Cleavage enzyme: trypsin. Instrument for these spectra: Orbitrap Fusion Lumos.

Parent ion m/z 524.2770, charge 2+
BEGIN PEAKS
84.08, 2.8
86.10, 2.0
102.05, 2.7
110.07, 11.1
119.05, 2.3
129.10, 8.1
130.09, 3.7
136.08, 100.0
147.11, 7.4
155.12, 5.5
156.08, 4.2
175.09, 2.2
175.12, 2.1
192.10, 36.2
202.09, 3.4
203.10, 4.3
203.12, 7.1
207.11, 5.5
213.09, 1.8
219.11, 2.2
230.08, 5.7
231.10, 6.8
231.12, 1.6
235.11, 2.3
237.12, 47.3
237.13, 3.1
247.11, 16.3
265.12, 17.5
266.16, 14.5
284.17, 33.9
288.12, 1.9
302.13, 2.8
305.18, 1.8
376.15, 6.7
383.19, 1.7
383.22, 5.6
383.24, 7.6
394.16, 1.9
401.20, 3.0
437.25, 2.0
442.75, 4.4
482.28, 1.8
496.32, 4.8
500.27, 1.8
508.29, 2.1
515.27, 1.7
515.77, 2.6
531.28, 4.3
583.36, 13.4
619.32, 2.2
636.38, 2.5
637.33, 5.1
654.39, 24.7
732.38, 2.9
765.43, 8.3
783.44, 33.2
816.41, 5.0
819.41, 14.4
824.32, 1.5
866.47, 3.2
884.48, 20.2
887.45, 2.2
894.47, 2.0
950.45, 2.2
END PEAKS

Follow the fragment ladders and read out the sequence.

For the precursor at m/z 524.2770 in charge state 2+, the neutral mass is 1046.539 Da.

y series, read from the C-terminus, beginning at water plus a proton (19.018):
y1 147.11: +128.09 = K
y2 284.17: +137.06 = H
y3 383.24: +99.07 = V
y4 496.32: +113.08 = L/I
y5 583.36: +87.04 = S
y6 654.39: +71.03 = A
y7 783.44: +129.05 = E
y8 884.48: +101.04 = T
Spacing between the final y ion and MH+: 163.07 = Y

b series (read from the N-terminus; start 1.007, a proton):
b2 265.12: +264.11 = tentatively T + Y, order unknown
b3 394.16: +129.04 = E

Matched to YTEASLVHK, 1046.540 Da calc. Note that the steps do not separate L from I.

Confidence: 99%
Peak identities: 136.08 is imm Y | 237.12 is a2+ | 284.17 is y2+ | 783.44 is y7+ | 654.39 is y6+ | 884.48 is y8+ | 265.12 is b2+ | 247.11 is b2-H2O+ | 266.16 is y2-H2O+ | 583.36 is y5+ | 110.07 is imm H | 765.43 is y7-H2O+ | 129.10 is y1-H2O+ | 383.24 is y3+ | 147.11 is y1+ | 231.10 is internal-TE | 376.15 is b3-H2O+ | 383.22 is y7-H2O++ | 496.32 is y4+ | 442.75 is y8++ | 203.10 is internal-TE-CO | 130.09 is y1-NH3+ | 866.47 is y8-H2O+ | 237.13 is internal-VH | 401.20 is internal-EASL | 84.08 is imm K-NH3 | 302.13 is internal-TEA | 102.05 is imm E | 636.38 is y6-H2O+ | 437.25 is internal-SLVH | 86.10 is imm L/I | 394.16 is b3+ | 288.12 is internal-EAS | 213.09 is internal-TE-H2O | 515.27 is prec-H2O++